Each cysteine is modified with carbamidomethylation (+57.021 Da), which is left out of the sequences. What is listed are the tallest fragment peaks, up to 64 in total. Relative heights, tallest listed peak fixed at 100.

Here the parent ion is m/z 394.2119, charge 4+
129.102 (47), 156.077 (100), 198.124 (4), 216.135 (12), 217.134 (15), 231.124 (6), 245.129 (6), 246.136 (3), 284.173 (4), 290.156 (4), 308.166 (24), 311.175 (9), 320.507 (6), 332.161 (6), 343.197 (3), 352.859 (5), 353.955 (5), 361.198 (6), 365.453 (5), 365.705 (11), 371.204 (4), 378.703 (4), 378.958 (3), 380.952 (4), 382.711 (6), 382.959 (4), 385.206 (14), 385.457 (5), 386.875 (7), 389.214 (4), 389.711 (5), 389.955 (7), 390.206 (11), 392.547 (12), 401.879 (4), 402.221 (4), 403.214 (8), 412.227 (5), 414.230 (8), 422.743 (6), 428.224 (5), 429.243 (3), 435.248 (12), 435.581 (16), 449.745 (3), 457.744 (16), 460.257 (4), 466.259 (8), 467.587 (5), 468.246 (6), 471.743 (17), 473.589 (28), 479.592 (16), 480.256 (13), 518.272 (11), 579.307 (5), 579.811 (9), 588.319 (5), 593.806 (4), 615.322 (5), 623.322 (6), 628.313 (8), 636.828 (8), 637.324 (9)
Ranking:
* DTRRRHHPFSKH, high
PTMs: none
Calculated monoisotopic mass: 1572.8134 Da
Matched intensity: 52%
Bonds covered: 7 of 11
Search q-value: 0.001
From protein: Rho GTPase-activating protein 190 isoform X1 (LOC113498072, A0A7E5VZJ4)
Residues: 1359-1370
Organism: Trichoplusia ni
Measured neutral mass: 1572.818 Da
Order taken from the database: T2-R5
Ions assigned: 156.077 [y1] | 473.589 [b11^3] | 308.166 [y5^2] | 471.743 [b7-NH3^2] | 217.134 [int(PF-CO)] | 480.256 [b7^2] | 216.135 [int(SK)] | 390.206 [parent-NH3^4 isotope] | 518.272 [y4] | 637.324 [b10-NH3^2] | 403.214 [b6-NH3^2] | 636.828 [b10-H2O^2] | 389.955 [parent-NH3^4] | 332.161 [int(PFS)] | 245.129 [int(PF)] | 320.507 [b7^3] | 352.859 [b8^3] | 389.711 [parent-H2O^4] | 615.322 [y5] | 365.453 [y11^4] | 371.204 [y3] | 198.124 [int(SK-H2O)] | 284.173 [y2] | 401.879 [b9^3] | 593.806 [b9-NH3^2] | 460.257 [int(PFSK)] | 343.197 [b5^2]

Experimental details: Derived from Trichoplusia ni. For digestion, Asp-N was used. Mass spectrometer: Orbitrap Exploris 480. Fragmentation method: HCD.